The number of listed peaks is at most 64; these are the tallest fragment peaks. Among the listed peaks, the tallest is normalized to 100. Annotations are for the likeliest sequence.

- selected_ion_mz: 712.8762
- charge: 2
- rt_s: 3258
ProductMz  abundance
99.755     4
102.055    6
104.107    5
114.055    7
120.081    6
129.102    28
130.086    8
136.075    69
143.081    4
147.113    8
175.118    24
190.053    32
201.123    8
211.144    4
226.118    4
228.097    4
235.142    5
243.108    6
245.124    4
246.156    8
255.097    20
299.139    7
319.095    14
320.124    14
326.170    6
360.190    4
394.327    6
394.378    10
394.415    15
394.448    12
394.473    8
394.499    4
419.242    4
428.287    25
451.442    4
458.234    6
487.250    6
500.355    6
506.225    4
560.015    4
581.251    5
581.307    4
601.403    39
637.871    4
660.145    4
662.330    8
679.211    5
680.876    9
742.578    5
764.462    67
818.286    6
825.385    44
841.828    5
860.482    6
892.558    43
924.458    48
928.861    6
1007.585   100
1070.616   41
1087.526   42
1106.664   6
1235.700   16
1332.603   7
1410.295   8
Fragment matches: y1 175.118; y4 500.355; y5 601.403; y6 764.462; y7 892.558; y8 1007.585; y9 1106.664; y10 1235.700; b1 190.053; b2 319.095; b2-CH4SO 255.097; precursor-CH4SO^2 680.876; imm E 102.055; imm Y 136.075
Top candidate: (ac)-M(ox)EVDKYTLIVR (high, 99%)
PTMs: acetylation on the N-terminus and oxidation on M1; Theoretical neutral mass: 1423.7381 Da; Error: -0.2 ppm; Share of listed intensity explained: 47%; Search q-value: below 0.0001; Protein: Tyrosine--tRNA ligase (A0A3Q0KLH2); Position in protein: 1-11; Species: Schistosoma mansoni; Order not fixed by the main ion series: L8-V10
Further peaks fit a co-eluting peptide: SSYYVYNEIMR/2 at m/z 712.83, with y3 419.242; y5 662.330; y6 825.385; y7 924.458; y8 1087.526

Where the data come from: The biological material was derived from Schistosoma mansoni. Sample details: material: esophageal fragment of adult worm; time: adult, 45 days after mouse infection. The digestion used trypsin. The mass spectrometer used for acquisition was Q Exactive HF.